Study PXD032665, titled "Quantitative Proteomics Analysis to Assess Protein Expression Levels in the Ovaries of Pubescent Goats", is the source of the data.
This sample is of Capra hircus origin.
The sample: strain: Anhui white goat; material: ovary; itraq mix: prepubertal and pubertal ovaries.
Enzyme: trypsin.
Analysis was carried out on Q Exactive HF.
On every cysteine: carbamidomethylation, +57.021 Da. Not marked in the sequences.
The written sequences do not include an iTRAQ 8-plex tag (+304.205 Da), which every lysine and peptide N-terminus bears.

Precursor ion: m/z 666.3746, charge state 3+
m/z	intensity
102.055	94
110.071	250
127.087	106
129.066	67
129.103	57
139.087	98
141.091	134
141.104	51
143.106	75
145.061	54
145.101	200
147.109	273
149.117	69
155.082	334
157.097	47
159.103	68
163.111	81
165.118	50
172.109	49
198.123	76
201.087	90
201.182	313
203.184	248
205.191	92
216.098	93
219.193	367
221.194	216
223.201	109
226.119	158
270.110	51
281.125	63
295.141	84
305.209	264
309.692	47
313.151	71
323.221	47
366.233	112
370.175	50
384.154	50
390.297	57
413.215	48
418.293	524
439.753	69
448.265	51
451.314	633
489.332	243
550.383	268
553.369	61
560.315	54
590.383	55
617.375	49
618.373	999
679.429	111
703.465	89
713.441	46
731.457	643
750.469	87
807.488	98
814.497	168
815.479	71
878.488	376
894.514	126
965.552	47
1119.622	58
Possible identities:
- IAELM(ox)PGASGAEVK (confidence 0.99)
Elemental formula: C73[13C]14H149N21[15N]2O27S | Bond coverage: 12 of 13 | Source protein: 26S proteasome regulatory subunit 8 (PSMC5, A0A452FDX2) | Residues: 347-360 | Precursor neutral mass: 1996.102 Da
Peaks accounted for: 102.055 = imm E; 127.087 = int PG-28; 129.066 = int GA; 145.061 = int SG; 155.082 = int PG; 201.087 = int AE; 216.098 = int GAS; 226.119 = int PGA; 305.209 = cleaved tag; 313.151 = int PGAS; 390.297 = a1; 418.293 = b1; 451.314 = y1; 489.332 = b2; 550.383 = y2; 560.315 = y9^2+; 590.383 = a3; 618.373 = b3; 679.429 = y3; 703.465 = a4; 713.441 = b4-18; 731.457 = b4; 750.469 = y4; 807.488 = y5; 814.497 = b5-64; 878.488 = b5; 894.514 = y6; 965.552 = y7; 1119.622 = y9